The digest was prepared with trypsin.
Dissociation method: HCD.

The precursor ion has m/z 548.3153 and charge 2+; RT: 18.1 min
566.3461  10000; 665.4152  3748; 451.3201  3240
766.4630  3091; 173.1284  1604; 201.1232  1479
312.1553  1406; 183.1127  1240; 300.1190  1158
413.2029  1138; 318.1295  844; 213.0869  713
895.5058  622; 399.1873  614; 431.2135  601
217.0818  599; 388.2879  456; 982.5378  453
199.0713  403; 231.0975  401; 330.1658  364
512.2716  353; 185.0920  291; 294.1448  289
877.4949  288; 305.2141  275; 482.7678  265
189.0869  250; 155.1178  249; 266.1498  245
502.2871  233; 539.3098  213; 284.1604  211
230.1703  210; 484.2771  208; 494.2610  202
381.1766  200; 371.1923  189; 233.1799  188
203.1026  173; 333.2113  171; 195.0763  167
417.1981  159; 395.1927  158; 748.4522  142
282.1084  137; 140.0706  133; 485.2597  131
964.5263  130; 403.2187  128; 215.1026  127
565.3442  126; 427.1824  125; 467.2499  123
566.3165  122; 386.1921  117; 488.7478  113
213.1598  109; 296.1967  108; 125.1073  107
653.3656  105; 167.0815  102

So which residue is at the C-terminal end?
It is lysine (K).

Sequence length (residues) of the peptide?
Number of residues: 7.

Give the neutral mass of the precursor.
It comes to 1094.616 Da, via (m/z − 1.00728) × 2.

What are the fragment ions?
y2 at 566.3461 | y3 at 665.4152 | y1 at 451.3201 | y4 at 766.4630 | a2 at 173.1284 | b2 at 201.1232 | b3-H2O at 312.1553 | b2-H2O at 183.1127 | SET-H2O internal at 300.1190 | b4-H2O at 413.2029 | SET internal at 318.1295 | ET-H2O internal at 213.0869 | y5 at 895.5058 | b4 at 431.2135 | SE internal at 217.0818 | y6 at 982.5378 | SE-H2O internal at 199.0713 | ET internal at 231.0975 | b3 at 330.1658 | b5-H2O at 512.2716 | y5-H2O at 877.4949 | tag ion at 305.2141 | y6-H2O^2 at 482.7678 | SE-CO internal at 189.0869 | precursor-H2O^2 at 539.3098 | ET-CO internal at 203.1026 | SETV internal at 417.1981 | y4-H2O at 748.4522 | y6-H2O at 964.5263 | a4 at 403.2187 | VD internal at 215.1026

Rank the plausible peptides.
LSETVDK(tmtpro)
How sure: confident
Lower-ranked matches: nothing close

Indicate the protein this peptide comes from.
Liprin-alpha-3 (Ppfia3, P60469), residues 430 to 436.

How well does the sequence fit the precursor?
The m/z calculates to 548.3145, so the error is +1.5 ppm.

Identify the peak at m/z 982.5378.
The ion at m/z 982.5378 is y6, corresponding to the last 6 residues (SETVDK), charge 1+.

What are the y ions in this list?
y1, y2, y3, y4, y5 and y6.